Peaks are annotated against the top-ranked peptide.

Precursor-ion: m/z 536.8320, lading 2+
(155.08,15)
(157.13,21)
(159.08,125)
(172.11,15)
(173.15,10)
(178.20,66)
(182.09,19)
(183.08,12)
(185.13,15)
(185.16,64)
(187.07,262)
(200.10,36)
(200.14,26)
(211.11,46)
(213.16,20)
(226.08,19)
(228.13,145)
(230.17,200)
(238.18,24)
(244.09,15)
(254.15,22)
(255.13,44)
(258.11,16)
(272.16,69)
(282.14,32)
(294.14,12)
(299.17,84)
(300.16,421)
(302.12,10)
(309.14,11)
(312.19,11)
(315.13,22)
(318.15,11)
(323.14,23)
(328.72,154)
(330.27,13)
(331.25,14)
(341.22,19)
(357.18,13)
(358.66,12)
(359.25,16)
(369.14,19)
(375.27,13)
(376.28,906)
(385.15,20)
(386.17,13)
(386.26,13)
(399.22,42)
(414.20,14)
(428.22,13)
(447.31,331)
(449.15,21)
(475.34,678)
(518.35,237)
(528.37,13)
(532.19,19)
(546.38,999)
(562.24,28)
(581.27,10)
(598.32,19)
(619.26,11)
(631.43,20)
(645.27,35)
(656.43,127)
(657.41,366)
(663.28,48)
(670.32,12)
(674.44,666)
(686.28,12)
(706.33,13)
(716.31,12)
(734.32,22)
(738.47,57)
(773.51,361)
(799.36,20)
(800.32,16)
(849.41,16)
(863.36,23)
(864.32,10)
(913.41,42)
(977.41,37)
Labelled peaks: [(376.28, "y1"), (475.34, "y2"), (546.38, "y3"), (674.44, "y4"), (773.51, "y5"), (187.07, "b2"), (300.16, "b3"), (399.22, "b4"), (598.32, "b6"), (359.25, "y1-NH3"), (528.37, "y3-H2O"), (656.43, "y4-H2O"), (657.41, "y4-NH3"), (282.14, "b3-H2O"), (159.08, "a2"), (272.16, "a3"), (157.13, "AI-CO internal"), (172.11, "QA-CO internal"), (185.13, "AI internal"), (185.16, "IV-CO internal"), (200.10, "QA internal"), (200.14, "VQ-CO internal"), (213.16, "IV internal"), (228.13, "VQ internal"), (299.17, "VQA internal"), (341.22, "IVQ internal"), (230.17, "tag ion")]
Potential peptides:
1) DAIVQAVK[TMT6plex] (99%)
Modifications: a TMT 6/10/11-plex tag on K8
Elemental formula: C45[13C]4H86N11[15N]O14
Calculated monoisotopic mass: 1071.6491 Da
Mass error: +0.3 ppm
Cleavages seen: 6 of 7
Measured neutral mass: 1071.649 Da

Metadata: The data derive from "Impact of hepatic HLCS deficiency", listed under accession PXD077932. The sample originates from Mus musculus. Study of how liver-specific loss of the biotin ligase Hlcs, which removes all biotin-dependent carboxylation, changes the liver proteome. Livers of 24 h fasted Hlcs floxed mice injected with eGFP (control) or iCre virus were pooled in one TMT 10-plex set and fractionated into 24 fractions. Experimental condition: run type: fraction series; material: liver; genotype: Hlcs floxed; time: 24 h fasted; tmt mix: eGFP-injected control and iCre-injected Hlcs liver knockout; fraction: 22. Protein cleavage by trypsin. Run on Orbitrap Fusion Lumos, fragmented with HCD.